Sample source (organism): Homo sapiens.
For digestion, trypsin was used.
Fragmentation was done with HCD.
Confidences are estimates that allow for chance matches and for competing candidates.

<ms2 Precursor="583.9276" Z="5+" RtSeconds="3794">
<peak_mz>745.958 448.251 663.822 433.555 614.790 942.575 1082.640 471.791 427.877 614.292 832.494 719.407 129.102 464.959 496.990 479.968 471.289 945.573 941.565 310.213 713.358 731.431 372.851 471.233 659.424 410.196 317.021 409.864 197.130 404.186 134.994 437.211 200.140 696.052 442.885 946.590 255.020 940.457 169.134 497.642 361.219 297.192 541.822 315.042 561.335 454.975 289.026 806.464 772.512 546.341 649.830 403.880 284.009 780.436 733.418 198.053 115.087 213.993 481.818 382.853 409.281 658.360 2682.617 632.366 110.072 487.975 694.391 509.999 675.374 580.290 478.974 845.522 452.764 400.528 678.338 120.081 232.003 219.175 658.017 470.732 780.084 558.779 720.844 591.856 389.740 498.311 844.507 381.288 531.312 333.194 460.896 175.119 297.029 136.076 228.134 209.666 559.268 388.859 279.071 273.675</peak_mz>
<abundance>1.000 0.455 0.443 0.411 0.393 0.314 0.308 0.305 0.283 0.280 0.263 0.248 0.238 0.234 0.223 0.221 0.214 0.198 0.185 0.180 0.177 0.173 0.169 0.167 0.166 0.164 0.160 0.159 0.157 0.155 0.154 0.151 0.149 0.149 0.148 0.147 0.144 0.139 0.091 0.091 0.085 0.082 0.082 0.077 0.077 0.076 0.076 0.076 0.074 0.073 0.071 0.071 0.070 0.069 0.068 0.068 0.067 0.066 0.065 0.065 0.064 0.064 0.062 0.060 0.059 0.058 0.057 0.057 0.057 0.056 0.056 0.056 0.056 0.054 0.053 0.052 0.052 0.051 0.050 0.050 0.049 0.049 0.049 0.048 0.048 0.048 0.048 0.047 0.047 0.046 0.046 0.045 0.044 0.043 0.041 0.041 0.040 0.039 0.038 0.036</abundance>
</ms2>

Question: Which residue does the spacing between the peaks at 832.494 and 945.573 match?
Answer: The residue matching the gap of 113.079 is leucine or isoleucine (L/I), residue mass 113.084.

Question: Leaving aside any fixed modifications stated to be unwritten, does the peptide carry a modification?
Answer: Yes, it carries oxidation on M10.

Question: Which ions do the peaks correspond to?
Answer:
- 110.072: immonium H
- 175.119: y1
- 297.192: b3
- 310.213: PVL internal
- 361.219: y3
- 409.281: VPVL internal
- 409.864: b11³⁺
- 410.196: b11³⁺ isotope
- 442.885: b12³⁺
- 448.251: y4
- 497.642: y14³⁺
- 541.822: y10²⁺
- 546.341: PVLVH internal
- 561.335: y5
- 614.292: b11²⁺
- 614.790: b11²⁺ isotope
- 632.366: y6
- 659.424: PVLVHL internal
- 663.822: b12²⁺
- 713.358: b13²⁺
- 719.407: y7
- 745.958: y14²⁺
- 832.494: y8
- 945.573: y9
- 1082.640: y10

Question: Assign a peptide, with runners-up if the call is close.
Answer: PAKPDEKGEM(+15.99)QVVPVLVHLLSAISSVR (prob. 0.99)
Further peaks fit a co-eluting peptide: MPLHTIIPLLQELTK [z=3] - b5 580.290, y6 731.431, b7 806.464, y8 941.565